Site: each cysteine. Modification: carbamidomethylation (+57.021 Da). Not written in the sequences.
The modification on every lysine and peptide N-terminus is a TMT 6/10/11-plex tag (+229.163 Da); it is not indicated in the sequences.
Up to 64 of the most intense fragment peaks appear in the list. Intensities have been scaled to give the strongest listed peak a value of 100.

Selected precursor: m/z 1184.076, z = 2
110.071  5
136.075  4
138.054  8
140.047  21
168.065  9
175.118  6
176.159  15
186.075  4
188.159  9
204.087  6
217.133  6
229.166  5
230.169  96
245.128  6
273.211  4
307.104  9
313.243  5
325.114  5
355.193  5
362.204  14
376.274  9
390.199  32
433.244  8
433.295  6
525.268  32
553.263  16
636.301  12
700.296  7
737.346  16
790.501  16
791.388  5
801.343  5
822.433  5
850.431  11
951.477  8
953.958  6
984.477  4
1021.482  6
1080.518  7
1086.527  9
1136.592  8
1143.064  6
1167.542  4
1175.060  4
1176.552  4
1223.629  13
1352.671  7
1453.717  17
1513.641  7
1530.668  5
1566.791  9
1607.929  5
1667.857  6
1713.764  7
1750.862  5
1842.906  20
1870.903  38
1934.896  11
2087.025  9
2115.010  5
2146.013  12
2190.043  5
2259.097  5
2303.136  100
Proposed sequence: CYM(ox)TITESGCEKPFGL
Certainty: 99%
Alternative assignments: -
Mods: oxidation on M3 | Elemental formula: C97[13C]8H165N21[15N]2O32S3 | Calculated mass: 2366.1362 Da | Intensity explained: 53% | Source protein: Uncharacterized protein (NEMVEDRAFT_v1g224395, A7TA59) | Residues: 65-80 | Precursor neutral mass: 2366.137 Da | Residues whose order the peaks leave open: G9-E11, P13-L16
Labelled peaks:
y4: 433.244
y5: 790.501
y8: 1136.592
y9: 1223.629
y10: 1352.671
y11: 1453.717
y12: 1566.791
y13: 1667.857
b1: 390.199
b2: 553.263
b3: 700.296
b4: 801.343
b12: 1934.896
b3-CH4SO: 636.301
b4-CH4SO: 737.346
b5-CH4SO: 850.431
b6-CH4SO: 951.477
b7-CH4SO: 1080.518
b11-CH4SO: 1513.641
b12-CH4SO: 1870.903
b14-CH4SO: 2115.010
a1: 362.204
a2: 525.268
precursor-H2O++: 1175.060
immonium Y: 136.075
cleaved tag: 230.169

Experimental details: This sample is of Nematostella vectensis origin. Recorded for this sample: material: decellularized mesoglea (extracellular matrix). Protease for the digest: trypsin. Instrument used: Q Exactive.